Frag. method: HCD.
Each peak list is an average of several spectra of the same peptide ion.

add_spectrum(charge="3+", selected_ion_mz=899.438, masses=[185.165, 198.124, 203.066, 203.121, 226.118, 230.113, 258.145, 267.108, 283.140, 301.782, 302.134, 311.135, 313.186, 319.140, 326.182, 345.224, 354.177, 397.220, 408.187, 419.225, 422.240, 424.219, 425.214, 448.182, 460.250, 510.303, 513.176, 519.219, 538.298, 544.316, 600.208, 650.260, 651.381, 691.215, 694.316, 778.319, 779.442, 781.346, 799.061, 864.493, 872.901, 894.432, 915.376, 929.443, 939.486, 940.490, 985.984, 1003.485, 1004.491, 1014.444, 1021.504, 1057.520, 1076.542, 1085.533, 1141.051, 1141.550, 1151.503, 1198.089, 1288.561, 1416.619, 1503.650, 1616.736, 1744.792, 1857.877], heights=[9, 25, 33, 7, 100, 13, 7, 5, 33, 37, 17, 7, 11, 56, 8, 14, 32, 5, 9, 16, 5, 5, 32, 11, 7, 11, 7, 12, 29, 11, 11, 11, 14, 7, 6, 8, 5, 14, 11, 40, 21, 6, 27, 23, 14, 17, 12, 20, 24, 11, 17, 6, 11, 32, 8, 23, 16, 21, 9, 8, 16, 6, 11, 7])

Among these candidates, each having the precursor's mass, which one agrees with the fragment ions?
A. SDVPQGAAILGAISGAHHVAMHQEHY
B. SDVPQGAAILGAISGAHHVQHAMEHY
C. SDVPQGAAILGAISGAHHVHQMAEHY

Option C.

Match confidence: 0.99
Ions assigned: b2 at 203.066; internal-ISG at 258.145; internal-PQG at 283.140; b3 at 302.134; internal-GAAI at 313.186; y2 at 319.140; internal-PQGA at 354.177; internal-PQGAA at 425.214; y3 at 448.182; y4 at 519.219; internal-PQGAAI at 538.298; y5 at 650.260; y6 at 778.319; y23+++ at 799.061; y16++ at 872.901; y7 at 915.376; y17++ at 929.443; y18++ at 985.984; y8 at 1014.444; y19++ at 1021.504; y21++ at 1085.533; y22-NH3++ at 1141.051; y9 at 1151.503; y23++ at 1198.089; y10 at 1288.561; y12 at 1416.619; y13 at 1503.650; y14 at 1616.736; y16 at 1744.792; y17 at 1857.877